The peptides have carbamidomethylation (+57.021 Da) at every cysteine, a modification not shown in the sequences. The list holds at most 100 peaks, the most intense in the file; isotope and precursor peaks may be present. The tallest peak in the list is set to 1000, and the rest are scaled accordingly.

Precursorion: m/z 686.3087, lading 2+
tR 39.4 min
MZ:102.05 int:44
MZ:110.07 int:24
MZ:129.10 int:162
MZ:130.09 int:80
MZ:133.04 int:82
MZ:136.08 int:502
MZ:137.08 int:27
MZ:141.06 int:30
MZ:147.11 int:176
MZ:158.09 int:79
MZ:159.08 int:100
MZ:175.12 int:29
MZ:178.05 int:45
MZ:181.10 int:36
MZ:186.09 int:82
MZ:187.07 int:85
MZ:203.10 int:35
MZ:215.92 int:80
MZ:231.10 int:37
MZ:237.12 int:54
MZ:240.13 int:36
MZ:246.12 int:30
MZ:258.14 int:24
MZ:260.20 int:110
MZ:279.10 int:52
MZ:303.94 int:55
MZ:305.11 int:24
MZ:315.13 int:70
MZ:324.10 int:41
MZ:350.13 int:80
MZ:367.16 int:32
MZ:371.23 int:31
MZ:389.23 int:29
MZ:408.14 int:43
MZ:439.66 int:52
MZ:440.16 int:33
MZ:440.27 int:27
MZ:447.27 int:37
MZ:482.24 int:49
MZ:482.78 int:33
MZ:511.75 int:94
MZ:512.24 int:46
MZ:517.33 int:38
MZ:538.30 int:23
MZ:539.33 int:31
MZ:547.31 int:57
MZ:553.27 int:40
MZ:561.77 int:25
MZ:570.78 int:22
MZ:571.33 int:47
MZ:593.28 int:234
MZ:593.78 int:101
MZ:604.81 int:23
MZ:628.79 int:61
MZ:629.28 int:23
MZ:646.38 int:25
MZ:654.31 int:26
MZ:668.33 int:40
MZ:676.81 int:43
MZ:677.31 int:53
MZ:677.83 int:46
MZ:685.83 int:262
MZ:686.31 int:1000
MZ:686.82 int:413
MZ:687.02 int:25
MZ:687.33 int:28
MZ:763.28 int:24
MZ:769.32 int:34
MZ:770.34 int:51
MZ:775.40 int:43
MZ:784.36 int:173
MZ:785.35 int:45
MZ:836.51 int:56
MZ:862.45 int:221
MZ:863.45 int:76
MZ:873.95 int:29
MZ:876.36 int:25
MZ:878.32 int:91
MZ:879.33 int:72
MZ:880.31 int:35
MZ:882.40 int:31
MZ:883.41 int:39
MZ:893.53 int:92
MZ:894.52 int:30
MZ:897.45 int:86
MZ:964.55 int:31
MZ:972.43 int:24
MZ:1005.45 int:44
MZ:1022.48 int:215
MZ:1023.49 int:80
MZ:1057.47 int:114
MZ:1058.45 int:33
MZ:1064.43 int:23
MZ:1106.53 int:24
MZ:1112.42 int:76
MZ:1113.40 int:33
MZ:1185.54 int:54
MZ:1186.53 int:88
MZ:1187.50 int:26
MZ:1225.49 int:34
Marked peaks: 102.05 imm(E) | 129.10 y1-H2O | 130.09 y1-NH3 | 133.04 imm(C(cam)) | 136.08 imm(Y) | 137.08 imm(Y) 13C | 147.11 y1 | 159.08 a2 | 187.07 b2 | 240.13 int EK-H2O | 258.14 int EK | 260.20 y2 | 350.13 b3 | 371.23 y3-H2O | 389.23 y3 | 511.75 y8++ | 512.24 y8++ 13C | 517.33 y4 | 593.28 y9++ | 593.78 y9++ 13C | 628.79 y10++ | 646.38 y5 | 677.31 precursor-H2O++ | 686.31 precursor++ | 862.45 y7 | 863.45 y7 13C | 1005.45 y8-NH3 | 1022.48 y8 | 1023.49 y8 13C | 1112.42 b9 | 1185.54 y9 | 1225.49 b10
Match: DAYCSEEKELK
Confidence in the match: 99%
Matched intensity: 53%; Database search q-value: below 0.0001; Protein: Microtubule-associated protein 1B (Map1b, P14873); Organism: Mus musculus; Measured neutral mass: 1370.603 Da; Order not shown by the fragments: S5-E6

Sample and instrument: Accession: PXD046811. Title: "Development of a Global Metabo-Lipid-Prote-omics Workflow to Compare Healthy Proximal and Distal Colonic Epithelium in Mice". The specimen is from Mus musculus. Sample conditions: genotype: wild type; health: healthy. Digestion protease: trypsin. Data were collected with HCD fragmentation on Q Exactive HF-X.